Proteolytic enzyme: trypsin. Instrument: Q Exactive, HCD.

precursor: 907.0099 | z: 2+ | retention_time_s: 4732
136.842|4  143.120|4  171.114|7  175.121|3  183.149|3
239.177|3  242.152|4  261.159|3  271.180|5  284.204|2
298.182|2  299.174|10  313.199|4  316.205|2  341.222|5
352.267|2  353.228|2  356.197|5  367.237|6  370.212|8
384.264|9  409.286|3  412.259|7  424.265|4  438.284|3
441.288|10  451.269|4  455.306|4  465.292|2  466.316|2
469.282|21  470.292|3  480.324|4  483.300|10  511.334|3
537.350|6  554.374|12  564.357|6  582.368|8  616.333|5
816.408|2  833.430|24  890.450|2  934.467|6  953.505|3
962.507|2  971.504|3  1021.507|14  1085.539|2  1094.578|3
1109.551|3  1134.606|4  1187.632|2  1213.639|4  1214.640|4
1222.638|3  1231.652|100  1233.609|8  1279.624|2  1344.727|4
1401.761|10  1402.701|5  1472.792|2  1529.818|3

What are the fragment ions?
261.16	y2
833.43	y7
934.47	y8
1021.51	y9
1134.61	y10
1231.65	y11
616.33	y11^2+
1344.73	y12
1401.76	y13
1472.79	y14
1529.82	y15
171.11	b2
284.20	b3
341.22	b4
412.26	b5
469.28	b6
582.37	b7
816.41	y7-NH3
1213.64	y11-H2O
1214.64	y11-NH3
451.27	b6-H2O
564.36	b7-H2O
143.12	a2
384.26	a5
441.29	a6
554.37	a7
242.15	int. LGA
298.18	int. PIS
299.17	int. LGAG

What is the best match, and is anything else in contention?
AVLGAGLPISTPC(cam)TTINK
Reliability: very strong

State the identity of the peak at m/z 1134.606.
m/z 1134.606 = y10; the last 10 residues (ISTPCTTINK), charge 1+.

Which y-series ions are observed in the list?
y2, y7, y8, y9, y10, y11, y12, y13, y14 and y15.

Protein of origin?
Acetyl-CoA acetyltransferase, mitochondrial (ACAT1, P24752), residues 107 to 124.

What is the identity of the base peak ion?
The annotation at m/z 1231.652 is y11, which stands for the last 11 residues (PISTPCTTINK), charge 1+.